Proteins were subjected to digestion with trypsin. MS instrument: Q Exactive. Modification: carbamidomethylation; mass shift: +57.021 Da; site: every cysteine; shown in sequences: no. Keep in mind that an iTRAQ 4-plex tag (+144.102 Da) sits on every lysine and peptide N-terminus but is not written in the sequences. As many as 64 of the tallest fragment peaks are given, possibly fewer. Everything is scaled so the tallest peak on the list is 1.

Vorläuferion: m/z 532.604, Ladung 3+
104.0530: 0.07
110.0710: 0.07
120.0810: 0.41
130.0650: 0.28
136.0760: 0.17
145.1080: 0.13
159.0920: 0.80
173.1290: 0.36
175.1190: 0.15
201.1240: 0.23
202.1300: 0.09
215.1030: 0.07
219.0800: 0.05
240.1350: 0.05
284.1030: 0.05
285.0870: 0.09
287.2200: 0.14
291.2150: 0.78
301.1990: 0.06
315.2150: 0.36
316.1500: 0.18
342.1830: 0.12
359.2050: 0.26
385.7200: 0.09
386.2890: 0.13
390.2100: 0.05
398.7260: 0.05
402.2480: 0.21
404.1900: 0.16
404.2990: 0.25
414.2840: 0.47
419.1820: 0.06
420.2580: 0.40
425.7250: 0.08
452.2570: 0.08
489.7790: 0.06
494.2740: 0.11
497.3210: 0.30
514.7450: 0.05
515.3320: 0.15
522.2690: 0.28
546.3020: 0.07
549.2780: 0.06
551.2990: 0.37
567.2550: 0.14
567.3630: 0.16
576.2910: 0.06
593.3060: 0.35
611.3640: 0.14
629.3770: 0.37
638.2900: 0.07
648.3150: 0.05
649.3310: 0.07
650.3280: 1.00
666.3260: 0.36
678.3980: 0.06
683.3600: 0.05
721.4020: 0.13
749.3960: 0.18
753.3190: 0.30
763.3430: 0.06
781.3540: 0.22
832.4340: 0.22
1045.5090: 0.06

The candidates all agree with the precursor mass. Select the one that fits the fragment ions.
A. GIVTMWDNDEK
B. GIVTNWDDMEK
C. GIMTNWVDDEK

(B)

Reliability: high, 99%
Ion assignments: {"imm W": 159.0920, "y1": 291.2150, "b3": 414.2840, "y2": 420.2580, "b5": 629.3770, "y3": 551.2990, "b2": 315.2150, "y4": 666.3260, "int VT-CO": 173.1290, "b4-H2O": 497.3210, "int VT": 201.1240, "y5": 781.3540, "y2-H2O": 402.2480, "b4": 515.3320, "a2": 287.2200, "b5-H2O": 611.3640, "a3": 386.2890, "cleaved tag": 145.1080, "b1": 202.1300, "imm M": 104.0530, "b8": 1045.5090, "y5-H2O": 763.3430, "y4-H2O": 648.3150}